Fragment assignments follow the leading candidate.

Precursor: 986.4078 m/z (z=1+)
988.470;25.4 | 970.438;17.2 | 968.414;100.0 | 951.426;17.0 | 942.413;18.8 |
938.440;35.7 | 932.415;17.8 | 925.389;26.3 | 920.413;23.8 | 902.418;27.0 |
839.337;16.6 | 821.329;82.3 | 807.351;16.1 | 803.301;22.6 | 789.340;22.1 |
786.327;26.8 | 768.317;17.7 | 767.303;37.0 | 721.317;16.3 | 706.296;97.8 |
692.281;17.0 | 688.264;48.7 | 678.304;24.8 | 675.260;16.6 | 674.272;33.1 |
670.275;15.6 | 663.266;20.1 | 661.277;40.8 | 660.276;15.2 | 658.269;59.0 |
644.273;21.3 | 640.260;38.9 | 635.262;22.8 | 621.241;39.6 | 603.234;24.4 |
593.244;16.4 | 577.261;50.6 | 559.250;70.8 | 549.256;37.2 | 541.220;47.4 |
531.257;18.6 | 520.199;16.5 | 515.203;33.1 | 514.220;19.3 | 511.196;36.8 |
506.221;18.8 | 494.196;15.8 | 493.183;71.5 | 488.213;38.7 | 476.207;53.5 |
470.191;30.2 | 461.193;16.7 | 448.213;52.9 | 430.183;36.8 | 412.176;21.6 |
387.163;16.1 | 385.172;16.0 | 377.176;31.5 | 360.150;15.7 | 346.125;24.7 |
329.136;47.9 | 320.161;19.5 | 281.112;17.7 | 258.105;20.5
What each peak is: y2 +DF (281.112); y4 +TE (511.196); y5 +F (658.269); y7 +GA (786.327); b3 +AEG (258.105); b4 +A (329.136); b5 +F (476.207); b6 +T (577.261); b7 +E (706.296); b8 +D (821.329); y4-H2O (493.183); y5-H2O (640.260); y7-H2O (768.317); b6-H2O (559.250); b8-H2O (803.301); a5 (448.213); a6 (549.256); a7 (678.304); parent-H2O (968.414); AFT internal (320.161); TED internal (346.125); GAFT internal (377.176)
Peptide call: AEGAFTEDF (prob. 99%)
Molecular formula: C44H59N9O17
Calculated monoisotopic mass: 985.4029 Da
Precursor error: -2.4 ppm
Cleavages seen: 7 of 8
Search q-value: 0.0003
Protein match: Gasdermin-D (GSDMD, P57764)
Precursor neutral mass: 985.401 Da

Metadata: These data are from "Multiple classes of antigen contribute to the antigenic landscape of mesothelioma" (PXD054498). The sample was prepared from Homo sapiens. Pleural effusion cells lysed; HLA class I complexes immunoprecipitated with W6/32 on Protein A resin, eluted with 10% acetic acid, filtered through a 5 kDa cutoff; Evosep One Whisper 20 SPD, timsTOF Pro 2 DDA with iRT peptides. No digest: the peptides were measured without adding a protease. Instrument of acquisition: Bruker Daltonics timsTOF series.